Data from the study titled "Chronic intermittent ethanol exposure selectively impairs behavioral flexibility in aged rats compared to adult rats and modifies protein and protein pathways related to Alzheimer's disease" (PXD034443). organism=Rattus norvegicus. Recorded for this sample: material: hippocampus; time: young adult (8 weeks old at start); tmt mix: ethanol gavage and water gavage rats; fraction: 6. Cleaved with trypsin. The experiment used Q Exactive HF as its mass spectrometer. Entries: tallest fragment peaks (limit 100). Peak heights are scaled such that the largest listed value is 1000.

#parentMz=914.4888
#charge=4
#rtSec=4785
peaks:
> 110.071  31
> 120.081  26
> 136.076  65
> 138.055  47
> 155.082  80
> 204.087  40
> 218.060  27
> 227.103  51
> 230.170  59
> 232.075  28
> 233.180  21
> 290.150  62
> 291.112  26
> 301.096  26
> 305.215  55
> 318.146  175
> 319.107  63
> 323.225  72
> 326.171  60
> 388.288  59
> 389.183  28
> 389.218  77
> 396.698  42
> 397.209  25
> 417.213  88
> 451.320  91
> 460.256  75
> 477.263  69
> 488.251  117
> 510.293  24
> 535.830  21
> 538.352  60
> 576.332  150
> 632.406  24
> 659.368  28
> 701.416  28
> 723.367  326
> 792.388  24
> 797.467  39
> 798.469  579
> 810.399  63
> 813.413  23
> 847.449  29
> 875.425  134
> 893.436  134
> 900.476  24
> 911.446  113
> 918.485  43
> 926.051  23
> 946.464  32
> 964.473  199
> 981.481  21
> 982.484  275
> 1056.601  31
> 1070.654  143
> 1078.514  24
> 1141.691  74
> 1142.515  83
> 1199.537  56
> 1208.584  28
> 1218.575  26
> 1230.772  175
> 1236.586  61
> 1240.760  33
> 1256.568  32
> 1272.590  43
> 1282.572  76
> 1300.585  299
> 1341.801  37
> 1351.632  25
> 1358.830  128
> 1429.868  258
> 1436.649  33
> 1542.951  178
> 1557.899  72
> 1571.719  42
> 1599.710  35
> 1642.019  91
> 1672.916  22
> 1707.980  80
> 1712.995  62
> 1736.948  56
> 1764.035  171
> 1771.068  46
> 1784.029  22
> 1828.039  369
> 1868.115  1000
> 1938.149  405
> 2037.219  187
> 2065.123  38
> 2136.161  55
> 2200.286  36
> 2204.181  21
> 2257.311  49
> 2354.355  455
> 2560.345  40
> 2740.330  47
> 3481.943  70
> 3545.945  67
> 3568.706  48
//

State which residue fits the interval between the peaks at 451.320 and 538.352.
The residue matching the gap of 87.032 is serine (S), residue mass 87.032.

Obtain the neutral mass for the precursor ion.
Computed: 3653.926 Da. Method: (m/z − 1.00728) × 4.

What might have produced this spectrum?
[TMTpro]-GDVM[Oxidation]STAC[Carbamidomethyl]GTPGYVAPEVLAQK[TMTpro]PYSK[TMTpro] [99%]

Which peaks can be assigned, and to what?
y1 = 451.320; y2 = 538.352; y3 = 701.416; y4 = 798.469; y5 = 1230.772; y6 = 1358.830; y7 = 1429.868; y8 = 1542.951; y9 = 1642.019; y10 = 1771.068; y11 = 1868.115; b2 = 477.263; b3 = 576.332; b4 = 723.367; b5 = 810.399; b6 = 911.446; b7 = 982.484; b8 = 1142.515; b9 = 1199.537; b10 = 1300.585; y6-NH3 = 1341.801; y11-NH3 2+ = 926.051; b4-CH4SO = 659.368; b5-H2O = 792.388; b6-CH4SO = 847.449; b6-H2O = 893.436; b7-CH4SO = 918.485; b7-H2O = 964.473; b8-CH4SO = 1078.514; b10-CH4SO = 1236.586; b10-H2O = 1282.572; b12-H2O = 1436.649; b13-H2O = 1599.710; a10 = 1272.590; internal PG = 155.082; internal C[Carbamidomethyl]G = 218.060; internal PE = 227.103; internal AC[Carbamidomethyl] = 232.075; internal C[Carbamidomethyl]GT-H2O = 301.096; internal PGY = 318.146; internal C[Carbamidomethyl]GT = 319.107; internal PEV = 326.171; internal VAPE = 397.209; internal PGYV = 417.213; internal PGYVA = 488.251; internal PEVLA = 510.293; internal AQK[TMTpro] = 632.406; imm(Y) = 136.076; cleaved tag = 305.215